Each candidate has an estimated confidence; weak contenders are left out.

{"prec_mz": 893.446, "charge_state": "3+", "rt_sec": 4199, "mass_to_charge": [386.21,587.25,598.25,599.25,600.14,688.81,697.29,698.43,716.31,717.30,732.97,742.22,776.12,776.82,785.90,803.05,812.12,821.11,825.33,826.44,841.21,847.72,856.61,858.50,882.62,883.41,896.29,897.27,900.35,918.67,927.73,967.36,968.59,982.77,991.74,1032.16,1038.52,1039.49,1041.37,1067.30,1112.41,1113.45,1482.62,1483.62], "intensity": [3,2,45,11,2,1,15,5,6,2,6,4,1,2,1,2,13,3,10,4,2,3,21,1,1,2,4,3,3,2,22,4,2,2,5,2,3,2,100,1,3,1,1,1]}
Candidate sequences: {"(tmt)-AGTQEPSPDPTTASAAAAQVPDGGPR": "confident"}
Mods: a TMT 6/10/11-plex tag on the N-terminus | Chemical formula: C109[13C]4H181N32[15N]O42 | Calculated monoisotopic mass: 2677.3146 Da | Matched intensity: 89% | Backbone bonds with an ion: 13 of 25 | Observed mass: 2677.316 Da
Labelled peaks: 386.21 = y4, 587.25 = b4, 598.25 = y6, 599.25 = y6+i, 697.29 = y7, 698.43 = y7+i, 716.31 = b5, 717.30 = b5+i, 732.97 = b13-H2O²⁺, 812.12 = b15-H2O²⁺, 821.11 = b15²⁺, 825.33 = y8, 826.44 = y8+i, 841.21 = y18²⁺, 856.61 = b16²⁺, 896.29 = y9, 897.27 = y9+i, 900.35 = b7, 927.73 = b18²⁺, 967.36 = y10, 1038.52 = y11, 1039.49 = y11+i, 1041.37 = b20²⁺, 1112.41 = b9, 1113.45 = b9+i, 1482.62 = b13, 1483.62 = b13+i

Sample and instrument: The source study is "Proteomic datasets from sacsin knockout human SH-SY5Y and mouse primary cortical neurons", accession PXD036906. Source organism: Mus musculus. Protein digestion was performed with trypsin. The data were collected using CID fragmentation. MS2 resolution: low (0.5 m/z tolerance).